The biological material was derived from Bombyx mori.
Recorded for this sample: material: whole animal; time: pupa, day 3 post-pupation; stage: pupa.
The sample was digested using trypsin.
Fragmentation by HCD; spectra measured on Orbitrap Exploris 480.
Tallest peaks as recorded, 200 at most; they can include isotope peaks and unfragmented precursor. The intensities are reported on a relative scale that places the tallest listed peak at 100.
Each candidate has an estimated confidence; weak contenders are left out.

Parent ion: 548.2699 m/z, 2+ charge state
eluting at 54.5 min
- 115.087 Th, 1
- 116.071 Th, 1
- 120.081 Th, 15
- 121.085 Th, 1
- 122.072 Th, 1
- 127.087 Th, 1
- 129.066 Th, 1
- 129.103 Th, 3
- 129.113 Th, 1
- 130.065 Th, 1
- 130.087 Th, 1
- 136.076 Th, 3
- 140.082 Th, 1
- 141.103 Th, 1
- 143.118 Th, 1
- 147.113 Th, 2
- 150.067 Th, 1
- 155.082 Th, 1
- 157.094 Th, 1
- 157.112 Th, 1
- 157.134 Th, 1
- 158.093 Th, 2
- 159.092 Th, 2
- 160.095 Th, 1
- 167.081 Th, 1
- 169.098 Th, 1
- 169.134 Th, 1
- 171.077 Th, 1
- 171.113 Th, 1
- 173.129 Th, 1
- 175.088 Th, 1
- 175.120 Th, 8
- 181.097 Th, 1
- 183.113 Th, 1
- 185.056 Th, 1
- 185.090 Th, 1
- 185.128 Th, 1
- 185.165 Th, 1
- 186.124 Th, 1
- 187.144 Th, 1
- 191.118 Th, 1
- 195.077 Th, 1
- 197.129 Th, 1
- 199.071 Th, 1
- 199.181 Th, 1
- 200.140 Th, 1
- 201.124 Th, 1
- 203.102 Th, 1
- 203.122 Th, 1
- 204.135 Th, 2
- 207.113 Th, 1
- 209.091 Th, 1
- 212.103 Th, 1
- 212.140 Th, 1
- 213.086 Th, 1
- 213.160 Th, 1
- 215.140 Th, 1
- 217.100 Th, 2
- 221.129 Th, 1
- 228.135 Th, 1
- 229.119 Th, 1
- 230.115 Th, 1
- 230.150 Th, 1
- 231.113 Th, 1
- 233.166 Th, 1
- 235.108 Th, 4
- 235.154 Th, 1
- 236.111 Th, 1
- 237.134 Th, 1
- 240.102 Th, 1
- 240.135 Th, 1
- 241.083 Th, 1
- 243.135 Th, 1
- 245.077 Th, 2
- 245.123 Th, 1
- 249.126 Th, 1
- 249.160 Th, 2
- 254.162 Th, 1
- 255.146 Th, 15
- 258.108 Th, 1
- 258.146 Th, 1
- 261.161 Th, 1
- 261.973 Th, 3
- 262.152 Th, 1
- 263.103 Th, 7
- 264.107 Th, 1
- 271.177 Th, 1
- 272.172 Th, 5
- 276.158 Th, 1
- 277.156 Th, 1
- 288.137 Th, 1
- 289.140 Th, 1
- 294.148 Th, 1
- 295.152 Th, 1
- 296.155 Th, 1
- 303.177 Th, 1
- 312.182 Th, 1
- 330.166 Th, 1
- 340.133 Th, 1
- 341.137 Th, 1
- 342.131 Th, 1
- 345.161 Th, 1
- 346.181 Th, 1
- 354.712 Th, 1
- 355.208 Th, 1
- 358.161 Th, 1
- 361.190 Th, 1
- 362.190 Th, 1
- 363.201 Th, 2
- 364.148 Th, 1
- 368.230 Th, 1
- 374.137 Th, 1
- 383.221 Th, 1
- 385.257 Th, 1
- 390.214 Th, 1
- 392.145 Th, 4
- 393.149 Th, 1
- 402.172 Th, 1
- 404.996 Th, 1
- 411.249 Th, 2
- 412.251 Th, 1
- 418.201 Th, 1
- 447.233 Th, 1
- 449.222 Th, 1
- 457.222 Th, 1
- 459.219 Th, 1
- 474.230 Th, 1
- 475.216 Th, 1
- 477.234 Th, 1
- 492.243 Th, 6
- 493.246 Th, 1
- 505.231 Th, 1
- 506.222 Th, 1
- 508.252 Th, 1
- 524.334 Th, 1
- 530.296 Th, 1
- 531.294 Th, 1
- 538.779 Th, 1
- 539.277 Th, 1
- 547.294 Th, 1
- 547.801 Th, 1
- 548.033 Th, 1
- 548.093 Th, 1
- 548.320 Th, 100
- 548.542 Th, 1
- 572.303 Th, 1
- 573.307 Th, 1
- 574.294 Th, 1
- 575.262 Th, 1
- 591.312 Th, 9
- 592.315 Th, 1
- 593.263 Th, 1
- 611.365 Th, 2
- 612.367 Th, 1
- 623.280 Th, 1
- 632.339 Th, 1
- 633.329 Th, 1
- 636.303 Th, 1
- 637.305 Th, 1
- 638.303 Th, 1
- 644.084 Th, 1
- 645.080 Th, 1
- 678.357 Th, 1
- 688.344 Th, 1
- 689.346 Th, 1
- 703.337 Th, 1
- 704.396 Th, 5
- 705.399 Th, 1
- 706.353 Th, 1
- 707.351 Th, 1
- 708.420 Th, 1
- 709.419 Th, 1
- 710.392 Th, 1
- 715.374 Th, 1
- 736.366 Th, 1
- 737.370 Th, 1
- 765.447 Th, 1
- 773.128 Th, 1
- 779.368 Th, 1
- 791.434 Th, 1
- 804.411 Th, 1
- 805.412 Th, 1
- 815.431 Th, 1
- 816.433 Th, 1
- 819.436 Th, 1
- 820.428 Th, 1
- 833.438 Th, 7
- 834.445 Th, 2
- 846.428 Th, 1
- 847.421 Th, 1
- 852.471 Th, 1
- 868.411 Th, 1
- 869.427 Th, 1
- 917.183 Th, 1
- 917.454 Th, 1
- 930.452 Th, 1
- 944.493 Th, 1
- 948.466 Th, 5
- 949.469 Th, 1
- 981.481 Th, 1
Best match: FDELVETSR
ID confidence: near certain, 99%
PTMs: none | Chemical formula: C47H74N12O18 | Error: +0.8 ppm | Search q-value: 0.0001 | Protein: Protein arginine N-methyltransferase domain-containing protein (A0A8R2APN2) | Organism: Bombyx mori | Observed mass: 1094.525 Da | Residues whose order the peaks leave open: none
Fragment matches: 120.081: immonium F | 121.085: immonium F isotope | 129.113: immonium R | 158.093: y1-NH3+ | 175.120: y1+ | 185.165: LV-CO internal | 201.124: VE-CO internal | 213.160: LV internal | 215.140: EL-CO internal | 229.119: VE internal | 235.108: a2+ | 236.111: a2+ isotope | 243.135: EL internal | 245.077: DE internal | 245.123: y2-NH3+ | 262.152: y2+ | 263.103: b2+ | 264.107: b2+ isotope | 330.166: VET internal | 358.161: DEL internal | 363.201: y3+ | 364.148: a3+ | 374.137: b3-H2O+ | 392.145: b3+ | 393.149: b3+ isotope | 474.230: y4-H2O+ | 475.216: y4-NH3+ | 477.234: a4+ | 492.243: y4+ | 493.246: y4+ isotope | 505.231: b4+ | 591.312: y5+ | 592.315: y5+ isotope | 704.396: y6+ | 705.399: y6+ isotope | 815.431: y7-H2O+ | 816.433: y7-H2O+ isotope | 833.438: y7+ | 834.445: y7+ isotope | 930.452: y8-H2O+ | 948.466: y8+ | 949.469: y8+ isotope